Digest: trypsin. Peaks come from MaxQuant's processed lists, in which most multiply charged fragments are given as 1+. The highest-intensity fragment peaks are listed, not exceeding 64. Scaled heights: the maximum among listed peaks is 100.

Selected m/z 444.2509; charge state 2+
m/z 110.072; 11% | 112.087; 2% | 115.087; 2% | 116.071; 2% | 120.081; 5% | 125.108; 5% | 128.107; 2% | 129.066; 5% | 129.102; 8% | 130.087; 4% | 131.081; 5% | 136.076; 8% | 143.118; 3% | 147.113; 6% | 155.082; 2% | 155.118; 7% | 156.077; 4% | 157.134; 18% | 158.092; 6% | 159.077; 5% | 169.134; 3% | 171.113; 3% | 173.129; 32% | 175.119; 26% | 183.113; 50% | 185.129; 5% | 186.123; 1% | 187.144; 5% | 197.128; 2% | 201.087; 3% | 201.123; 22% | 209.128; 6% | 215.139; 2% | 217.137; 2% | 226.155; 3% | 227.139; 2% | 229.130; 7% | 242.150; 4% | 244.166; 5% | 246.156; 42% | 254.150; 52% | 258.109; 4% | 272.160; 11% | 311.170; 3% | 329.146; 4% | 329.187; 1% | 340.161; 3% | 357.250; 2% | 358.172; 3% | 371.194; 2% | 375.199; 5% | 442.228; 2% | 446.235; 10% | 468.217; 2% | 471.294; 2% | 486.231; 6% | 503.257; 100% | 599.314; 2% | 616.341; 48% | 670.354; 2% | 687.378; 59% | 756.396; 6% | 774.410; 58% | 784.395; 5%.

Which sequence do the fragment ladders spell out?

The precursor's neutral mass is 886.487 Da, given m/z 444.2509 and charge 2+.

Beginning at water plus a proton (19.018), read the y ions from the C-terminus:
y1 175.119: +156.101 = R
y2 246.156: +71.037 = A
y3 375.199: +129.043 = E
y4 446.235: +71.036 = A
y5 503.257: +57.022 = G
y6 616.341: +113.084 = L/I
y7 687.378: +71.037 = A
y8 774.410: +87.032 = S
From the last y ion up to MH+: 113.08 = L/I

Take a proton (1.007) as the start and read the b series from the N-terminus:
b2 201.123: +200.116 = a mass that would fit L/I + S, or T + V
b3 272.160: +71.037 = A

For the matched peptide, LSALGAEAR, the calculated mass is 886.487 Da. The steps do not tell L from I, so the letters chosen there are not shown by the ladders.

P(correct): 99%
Labelled peaks: {"imm(R-NH3)": 112.087, "int. GA": 129.066, "int. SA-CO": 131.081, "int. LG-CO": 143.118, "int. AL-CO": 157.134, "y1-NH3": 158.092, "int. SA": 159.077, "int. LG": 171.113, "a2": 173.129, "y1": 175.119, "b2-H2O": 183.113, "int. AL": 185.129, "int. AE": 201.087, "b2": 201.123, "y2-NH3": 229.130, "int. ALG": 242.150, "a3": 244.166, "y2": 246.156, "b3-H2O": 254.150, "int. GAE": 258.109, "b3": 272.160, "int. GAEA": 329.146, "y3-NH3": 358.172, "int. LGAE": 371.194, "y3": 375.199, "y4": 446.235, "y5-NH3": 486.231, "y5": 503.257, "y6-NH3": 599.314, "y6": 616.341, "y7-NH3": 670.354, "y7": 687.378, "y8-H2O": 756.396, "y8": 774.410}